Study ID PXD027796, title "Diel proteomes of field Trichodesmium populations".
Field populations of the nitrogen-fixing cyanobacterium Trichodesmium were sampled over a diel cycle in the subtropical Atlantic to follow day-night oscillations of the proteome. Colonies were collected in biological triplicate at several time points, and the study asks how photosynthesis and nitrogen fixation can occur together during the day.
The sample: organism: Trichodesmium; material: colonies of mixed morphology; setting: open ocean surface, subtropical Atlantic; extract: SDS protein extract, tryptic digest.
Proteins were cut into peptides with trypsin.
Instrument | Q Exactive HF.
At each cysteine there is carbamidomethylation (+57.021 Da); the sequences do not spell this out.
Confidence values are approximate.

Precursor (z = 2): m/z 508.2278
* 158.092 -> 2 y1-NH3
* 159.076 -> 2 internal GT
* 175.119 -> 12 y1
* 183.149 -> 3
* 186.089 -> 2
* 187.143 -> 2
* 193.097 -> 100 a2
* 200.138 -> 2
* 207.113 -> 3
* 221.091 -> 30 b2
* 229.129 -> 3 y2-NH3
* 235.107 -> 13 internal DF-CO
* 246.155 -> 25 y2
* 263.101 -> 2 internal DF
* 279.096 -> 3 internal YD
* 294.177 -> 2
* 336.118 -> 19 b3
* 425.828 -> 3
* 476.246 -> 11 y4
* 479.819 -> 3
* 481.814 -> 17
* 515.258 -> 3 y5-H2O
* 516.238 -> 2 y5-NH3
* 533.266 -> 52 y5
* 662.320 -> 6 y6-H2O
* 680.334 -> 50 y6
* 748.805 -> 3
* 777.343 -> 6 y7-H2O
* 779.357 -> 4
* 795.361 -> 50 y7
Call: GYDFGTEAR
P(correct): 0.99
PTMs: none
Elemental formula: C44H62N12O16
Calculated monoisotopic mass: 1014.4407 Da
Explained intensity: 90%
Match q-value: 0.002
Observed mass: 1014.441 Da
Cleavage: one end was not made by the enzyme